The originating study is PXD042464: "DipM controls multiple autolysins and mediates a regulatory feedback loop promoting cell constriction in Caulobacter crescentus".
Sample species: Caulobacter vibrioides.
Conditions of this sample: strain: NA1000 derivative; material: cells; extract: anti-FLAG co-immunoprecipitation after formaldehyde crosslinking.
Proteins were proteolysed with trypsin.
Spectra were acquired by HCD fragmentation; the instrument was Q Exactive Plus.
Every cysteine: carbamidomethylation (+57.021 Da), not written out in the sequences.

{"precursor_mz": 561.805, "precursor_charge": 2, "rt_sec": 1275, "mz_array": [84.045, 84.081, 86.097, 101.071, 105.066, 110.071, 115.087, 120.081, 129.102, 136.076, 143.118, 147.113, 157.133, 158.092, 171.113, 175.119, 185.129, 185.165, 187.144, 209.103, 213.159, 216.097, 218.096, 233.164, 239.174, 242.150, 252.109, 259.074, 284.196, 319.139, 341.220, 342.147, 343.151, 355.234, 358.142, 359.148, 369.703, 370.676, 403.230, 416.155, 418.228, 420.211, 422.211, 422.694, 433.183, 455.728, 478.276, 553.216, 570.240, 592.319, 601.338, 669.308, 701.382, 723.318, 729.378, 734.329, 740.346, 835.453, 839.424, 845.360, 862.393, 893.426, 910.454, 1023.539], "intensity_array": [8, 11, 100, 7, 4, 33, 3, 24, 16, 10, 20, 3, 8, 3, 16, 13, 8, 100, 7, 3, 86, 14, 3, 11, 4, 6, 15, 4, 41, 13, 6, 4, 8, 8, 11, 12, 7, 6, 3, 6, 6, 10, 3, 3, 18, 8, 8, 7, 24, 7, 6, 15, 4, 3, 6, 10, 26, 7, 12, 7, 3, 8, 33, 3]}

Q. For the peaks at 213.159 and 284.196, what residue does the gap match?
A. A residue mass of 71.037, that of alanine (A), matches the observed gap of 71.037.

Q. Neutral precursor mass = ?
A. Mass (neutral) 1121.595 Da, computed as (m/z − 1.00728) × 2.

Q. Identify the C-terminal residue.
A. Tyrosine, Y.

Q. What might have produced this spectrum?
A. VLAVAVHNHY
ID confidence: near certain, 99%

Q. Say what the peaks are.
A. 86.10: imm L/I | 110.07: imm H | 136.08: imm Y | 143.12: internal AV-CO | 157.13: internal LA-CO | 171.11: internal AV | 185.13: internal LA | 185.17: a2 | 213.16: b2 | 242.15: internal AVA | 252.11: internal HN | 284.20: b3 | 319.14: y2 | 341.22: internal AVAV | 355.23: internal LAVA | 370.68: y6++ | 416.16: y3-NH3 | 420.21: y7++ | 422.21: internal AVHN | 433.18: y3 | 455.73: y8++ | 553.22: y4-NH3 | 570.24: y4 | 669.31: y5 | 723.32: y6-NH3 | 740.35: y6 | 893.43: y8-NH3 | 910.45: y8 | 1023.54: y9

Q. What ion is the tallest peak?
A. mz=86.097; ion=imm L/I; description=the immonium ion of leucine or isoleucine

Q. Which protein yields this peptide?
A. ATP-dependent Clp protease ATP-binding subunit ClpX (clpX, B8GX14), residues 86 to 95.

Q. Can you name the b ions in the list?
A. b2 and b3.

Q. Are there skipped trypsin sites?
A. There are none.